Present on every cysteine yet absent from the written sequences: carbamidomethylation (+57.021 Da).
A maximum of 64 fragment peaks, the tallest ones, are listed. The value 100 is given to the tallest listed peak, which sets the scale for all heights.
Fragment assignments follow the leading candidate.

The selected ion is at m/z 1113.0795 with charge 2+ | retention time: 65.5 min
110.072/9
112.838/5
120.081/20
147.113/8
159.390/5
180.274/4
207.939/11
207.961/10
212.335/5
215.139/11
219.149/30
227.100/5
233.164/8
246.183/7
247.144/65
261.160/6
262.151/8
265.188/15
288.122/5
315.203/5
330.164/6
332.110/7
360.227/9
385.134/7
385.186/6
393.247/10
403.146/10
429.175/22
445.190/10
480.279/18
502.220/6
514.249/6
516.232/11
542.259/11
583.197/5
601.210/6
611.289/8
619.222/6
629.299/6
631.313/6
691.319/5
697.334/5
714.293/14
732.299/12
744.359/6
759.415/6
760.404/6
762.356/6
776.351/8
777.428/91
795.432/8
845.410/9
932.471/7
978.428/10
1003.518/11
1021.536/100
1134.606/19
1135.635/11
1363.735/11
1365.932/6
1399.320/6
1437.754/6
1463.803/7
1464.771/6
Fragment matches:
147.113	y1
246.183	y2
393.247	y3
480.279	y4
795.432	y6
1021.536	y8
1134.606	y9
1463.803	y12
247.144	b2
360.227	b3
691.319	b6
762.356	b7
978.428	b9
777.428	y6-H2O
1003.518	y8-H2O
744.359	b7-H2O
845.410	b8-H2O
219.149	a2
215.139	internal-IT
227.100	internal-PE
233.164	internal-FI-CO
261.160	internal-FI
330.164	internal-ITD
403.146	internal-TDDA
429.175	internal-PEW(+15.99)
445.190	internal-ITDD
542.259	internal-IPEW(+15.99)
120.081	immonium F
Proposed peptides:
  VFITDDATDLIPEW(+15.99)LSFVK [0.70]
  other [0.30]
Neutral mass: 2224.144 Da

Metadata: Peptides were generated by digestion with trypsin. These are HCD spectra acquired on Q Exactive.